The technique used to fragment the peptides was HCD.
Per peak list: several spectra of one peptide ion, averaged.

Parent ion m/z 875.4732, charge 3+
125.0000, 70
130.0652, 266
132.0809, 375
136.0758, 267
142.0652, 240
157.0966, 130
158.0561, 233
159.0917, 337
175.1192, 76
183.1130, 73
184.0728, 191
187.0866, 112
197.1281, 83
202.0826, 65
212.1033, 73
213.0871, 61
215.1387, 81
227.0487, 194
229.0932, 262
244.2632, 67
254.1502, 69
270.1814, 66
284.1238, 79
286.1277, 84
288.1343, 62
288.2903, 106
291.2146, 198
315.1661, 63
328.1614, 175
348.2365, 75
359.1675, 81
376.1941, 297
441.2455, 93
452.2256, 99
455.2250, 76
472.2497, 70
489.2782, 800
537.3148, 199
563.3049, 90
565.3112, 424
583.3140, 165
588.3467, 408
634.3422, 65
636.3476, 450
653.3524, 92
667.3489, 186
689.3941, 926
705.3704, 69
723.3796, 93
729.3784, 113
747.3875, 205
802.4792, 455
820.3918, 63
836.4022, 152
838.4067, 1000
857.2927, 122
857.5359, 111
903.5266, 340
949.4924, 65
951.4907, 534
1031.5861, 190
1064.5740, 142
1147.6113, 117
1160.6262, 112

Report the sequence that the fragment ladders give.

At charge 3+, a precursor m/z of 875.4732 gives a neutral mass of 2623.398 Da.

The y series goes from the C-terminus, and its starting value is water plus a proton (19.018):
y1 175.1192: +156.1014 = R
y3 376.1941: +201.0749 = perhaps N + S (order unknown)
y4 489.2782: +113.0841 = L/I
y5 588.3467: +99.0685 = V
y6 689.3941: +101.0474 = T
y7 802.4792: +113.0851 = L/I
y8 903.5266: +101.0474 = T
y9 1031.5861: +128.0595 = Q
y10 1160.6262: +129.0401 = E
Gap from the last y ion to MH+: 1463.78 = an unresolved gap

b ladder, starting at 1.007 for a proton, read from the N-terminus:
b(n) 452.2256: +451.2183 = an unresolved gap
b(n) 565.3112: +113.0856 = L/I
b(n) 636.3476: +71.0364 = A
b(n) 723.3796: +87.0320 = S
b(n) 838.4067: +115.0271 = D
b(n) 951.4907: +113.0840 = L/I
b(n) 1064.5740: +113.0833 = L/I

b 1064.5740 plus y 1160.6262 differs from the neutral mass plus two protons by 400.21 = an unresolved gap

Combined: [gap 451.2183]LASDLL[gap 400.21]EQTLTVL[gap 201.0749]R. These steps give only the mass of each gap. Read L as L or I.

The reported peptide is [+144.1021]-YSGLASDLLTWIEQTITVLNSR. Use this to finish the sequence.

Gap 451.2183 -> [+144.1021]-YSG (451.219)
Gap 400.21 -> TWI (400.211)
Gap 201.0749 -> NS (201.075)
The whole peptide comes to 2623.398 Da, against 2623.398 measured.

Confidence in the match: 99%
Peak annotations:
838.4067,b7
689.3941,y6
489.2782,y4
951.4907,b8
802.4792,y7
636.3476,b5
565.3112,b4
588.3467,y5
903.5266,y8
159.0917,immonium W
376.1941,y3
136.0758,immonium Y
537.3148,a4
184.0728,internal-NS-H2O
1031.5861,y9
1064.5740,b9
1147.6113,b10-H2O
1160.6262,y10
452.2256,b3
723.3796,b6
197.1281,internal-LT-H2O
215.1387,internal-LT
359.1675,y3-NH3
175.1192,y1
472.2497,y4-NH3
705.3704,b6-H2O
202.0826,internal-NS
315.1661,internal-LNS
820.3918,b7-H2O
288.1343,internal-TW